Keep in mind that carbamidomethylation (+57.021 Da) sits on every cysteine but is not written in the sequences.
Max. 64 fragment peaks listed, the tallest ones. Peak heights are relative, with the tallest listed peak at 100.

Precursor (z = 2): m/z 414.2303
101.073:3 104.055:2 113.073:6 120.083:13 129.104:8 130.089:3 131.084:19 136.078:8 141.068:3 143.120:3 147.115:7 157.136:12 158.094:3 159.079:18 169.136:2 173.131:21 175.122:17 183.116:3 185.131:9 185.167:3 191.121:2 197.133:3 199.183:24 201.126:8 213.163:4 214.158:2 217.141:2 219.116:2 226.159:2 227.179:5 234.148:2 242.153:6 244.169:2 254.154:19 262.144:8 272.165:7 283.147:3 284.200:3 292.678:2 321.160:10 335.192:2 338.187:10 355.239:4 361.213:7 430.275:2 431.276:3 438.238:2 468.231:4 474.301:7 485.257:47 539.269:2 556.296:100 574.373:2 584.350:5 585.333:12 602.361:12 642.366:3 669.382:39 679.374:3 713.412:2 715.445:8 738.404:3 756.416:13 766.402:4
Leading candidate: ASLAFYR
Probability: 0.99
Next best: none close
Mods: none
Molecular formula: C39H58N10O10
Mass error: +14.9 ppm
Share of listed intensity explained: 68%
Bonds covered: 6 of 6
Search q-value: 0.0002
From protein: Glyoxalase (BTBSAS_50137, A0A1D2KG62)
Neutral mass: 826.446 Da
Annotated peaks: {"y(4)": 556.296, "y(3)": 485.257, "y(5)": 669.382, "int SL-CO": 173.131, "b(3)-H2O": 254.154, "a(2)": 131.084, "b(2)": 159.079, "y(1)": 175.122, "y(6)": 756.416, "imm(F)": 120.083, "int LA-CO": 157.136, "y(2)": 338.187, "y(2)-NH3": 321.160, "int LA": 185.131, "imm(Y)": 136.078, "int SL": 201.126, "b(3)": 272.165, "y(3)-NH3": 468.231, "b(2)-H2O": 141.068, "y(6)-H2O": 738.404, "int SL-H2O": 183.116, "y(1)-NH3": 158.094, "int AF": 219.116, "y(4)-NH3": 539.269, "a(3)": 244.169, "int AF-CO": 191.121, "y(5)^2+": 335.192}
Probable co-eluting peptide: LLQIVDK [z=2] - y(1) 147.115, b(2) 227.179, y(2) 262.144, b(3) 355.239, y(3) 361.213, y(4) 474.301, y(5) 602.361, y(6) 715.445

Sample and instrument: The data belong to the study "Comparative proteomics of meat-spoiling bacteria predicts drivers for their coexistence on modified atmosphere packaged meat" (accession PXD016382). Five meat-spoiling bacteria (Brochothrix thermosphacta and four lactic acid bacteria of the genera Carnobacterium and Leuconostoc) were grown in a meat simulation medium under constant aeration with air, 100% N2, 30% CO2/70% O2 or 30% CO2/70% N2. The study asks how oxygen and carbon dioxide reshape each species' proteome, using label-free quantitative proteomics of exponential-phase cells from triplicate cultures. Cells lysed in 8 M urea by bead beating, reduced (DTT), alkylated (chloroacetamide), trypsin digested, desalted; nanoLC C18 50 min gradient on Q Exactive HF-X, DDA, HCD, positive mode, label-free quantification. The sample: material: bacterial cells; medium: meat simulation medium; time: exponential growth phase. Proteins were subjected to digestion with trypsin. How were the spectra acquired? On Q Exactive HF-X, using HCD.